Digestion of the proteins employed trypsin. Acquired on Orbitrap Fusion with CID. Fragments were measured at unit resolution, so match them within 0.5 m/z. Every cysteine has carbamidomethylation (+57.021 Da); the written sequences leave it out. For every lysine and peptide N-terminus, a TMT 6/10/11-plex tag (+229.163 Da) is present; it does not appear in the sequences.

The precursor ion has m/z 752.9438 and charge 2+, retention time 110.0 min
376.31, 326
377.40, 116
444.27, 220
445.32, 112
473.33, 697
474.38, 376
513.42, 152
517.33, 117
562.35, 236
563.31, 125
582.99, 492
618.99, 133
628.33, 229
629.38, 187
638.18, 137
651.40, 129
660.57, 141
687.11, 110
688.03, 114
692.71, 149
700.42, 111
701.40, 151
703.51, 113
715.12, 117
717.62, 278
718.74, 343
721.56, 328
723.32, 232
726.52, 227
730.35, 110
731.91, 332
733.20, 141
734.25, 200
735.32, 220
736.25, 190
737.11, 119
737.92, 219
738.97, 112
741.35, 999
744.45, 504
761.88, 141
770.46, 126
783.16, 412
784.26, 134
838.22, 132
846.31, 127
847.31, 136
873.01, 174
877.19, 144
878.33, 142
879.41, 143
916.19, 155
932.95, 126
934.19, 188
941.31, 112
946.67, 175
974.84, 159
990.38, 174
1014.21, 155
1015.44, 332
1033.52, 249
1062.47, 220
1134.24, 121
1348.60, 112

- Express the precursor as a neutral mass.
  In daltons, 1503.873, from (m/z − 1.00728) × 2.

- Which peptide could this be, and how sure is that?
  1. VDALMSSVPK, secure

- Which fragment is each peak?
  376.31 y1; 377.40 y1 iso1; 444.27 b2; 473.33 y2; 628.33 b4; 741.35 b5-H2O; 846.31 b6

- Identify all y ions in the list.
  y1 and y2.

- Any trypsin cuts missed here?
  None.